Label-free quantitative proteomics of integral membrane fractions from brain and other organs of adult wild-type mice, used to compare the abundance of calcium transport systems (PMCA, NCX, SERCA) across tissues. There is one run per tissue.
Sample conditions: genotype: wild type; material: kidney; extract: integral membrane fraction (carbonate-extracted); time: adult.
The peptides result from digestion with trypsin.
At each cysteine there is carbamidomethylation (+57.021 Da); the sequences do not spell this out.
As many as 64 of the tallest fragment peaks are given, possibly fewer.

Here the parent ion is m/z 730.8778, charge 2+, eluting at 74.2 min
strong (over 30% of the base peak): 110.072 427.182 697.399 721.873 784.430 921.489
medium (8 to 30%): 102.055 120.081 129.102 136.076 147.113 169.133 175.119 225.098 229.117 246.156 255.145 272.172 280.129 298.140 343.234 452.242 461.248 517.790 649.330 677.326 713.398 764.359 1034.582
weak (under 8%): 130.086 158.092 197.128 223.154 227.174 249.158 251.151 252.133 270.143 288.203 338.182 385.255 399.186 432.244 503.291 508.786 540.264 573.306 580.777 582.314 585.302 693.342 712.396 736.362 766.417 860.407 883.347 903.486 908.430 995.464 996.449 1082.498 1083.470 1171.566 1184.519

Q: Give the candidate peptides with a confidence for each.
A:
* [Gln->pyro-Glu]-QSVELHSPQSLPR [99%]

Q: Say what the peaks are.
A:
ion	m/z
y7	784.430
y6	697.399
y8	921.489
Imm-H	110.072
precursor-H2O²⁺	721.873
b4	427.182
b6	677.326
b7	764.359
y8²⁺	461.248
y1	175.119
y2	272.172
a6	649.330
b3	298.140
y8-H2O²⁺	452.242
y9	1034.582
int VE	229.117
Imm-E	102.055
int HS	225.098
y9²⁺	517.790
b3-H2O	280.129
y2-NH3	255.145
int LH	251.151
a7	736.362
y9-H2O²⁺	508.786
y8-H2O	903.486
y7-H2O	766.417
a3	270.143
y10-H2O²⁺	573.306
b5	540.264
b11-H2O	1171.566
int LH-CO	223.154
a4	399.186
y3	385.255
y10²⁺	582.314
int LHS	338.182
y1-NH3	158.092